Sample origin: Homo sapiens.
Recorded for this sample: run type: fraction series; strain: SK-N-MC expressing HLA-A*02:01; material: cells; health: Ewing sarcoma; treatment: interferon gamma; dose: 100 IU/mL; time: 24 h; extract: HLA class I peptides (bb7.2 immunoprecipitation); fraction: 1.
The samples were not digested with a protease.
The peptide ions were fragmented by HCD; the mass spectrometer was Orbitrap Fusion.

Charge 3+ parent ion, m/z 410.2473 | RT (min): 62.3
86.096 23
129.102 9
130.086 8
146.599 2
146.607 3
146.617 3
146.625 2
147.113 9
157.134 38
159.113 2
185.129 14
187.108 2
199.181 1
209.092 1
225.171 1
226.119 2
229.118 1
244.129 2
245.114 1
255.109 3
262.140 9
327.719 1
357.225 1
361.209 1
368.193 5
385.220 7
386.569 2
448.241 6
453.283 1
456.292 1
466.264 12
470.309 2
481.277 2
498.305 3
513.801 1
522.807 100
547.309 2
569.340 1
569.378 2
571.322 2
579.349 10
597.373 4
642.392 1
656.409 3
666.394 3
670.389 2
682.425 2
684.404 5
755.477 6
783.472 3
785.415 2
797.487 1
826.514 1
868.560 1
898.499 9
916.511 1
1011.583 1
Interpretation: ALLDRIVSVDK
How sure: near certain
Elemental formula: C54H97N15O17; Monoisotopic mass: 1227.7187 Da; Intensity explained: 77%; Bonds covered: 9 of 10; Protein: Nuclear pore complex protein Nup205 (NUP205, Q92621); Position in protein: 1498-1508; Stretches of unproven order: D4-R5
Fragment matches:
86.096 23 imm. L/I
129.102 9 y1-H2O
130.086 8 y1-NH3
146.599 2 n/a
146.607 3 n/a
146.617 3 n/a
146.625 2 n/a
147.113 9 y1
157.134 38 a2
159.113 2 int(VS-CO)
185.129 14 b2
187.108 2 int(VS)
199.181 1 n/a
209.092 1 n/a
225.171 1 n/a
226.119 2 n/a
229.118 1 int(LD)
244.129 2 y2-H2O
245.114 1 y2-NH3
255.109 3 n/a
262.140 9 y2
327.719 1 n/a
357.225 1 n/a
361.209 1 y3
368.193 5 n/a
385.220 7 int(LDR)
386.569 2 y10+++
448.241 6 y4
453.283 1 n/a
456.292 1 int(RIVS)
466.264 12 y8++
470.309 2 n/a
481.277 2 n/a
498.305 3 int(LLDR)
513.801 1 y9-H2O++
522.807 100 y9++
547.309 2 y5
569.340 1 b5
569.378 2 n/a
571.322 2 n/a
579.349 10 y10++
597.373 4 n/a
642.392 1 n/a
656.409 3 n/a
666.394 3 n/a
670.389 2 n/a
682.425 2 b6
684.404 5 n/a
755.477 6 n/a
783.472 3 n/a
785.415 2 n/a
797.487 1 n/a
826.514 1 n/a
868.560 1 n/a
898.499 9 n/a
916.511 1 n/a
1011.583 1 n/a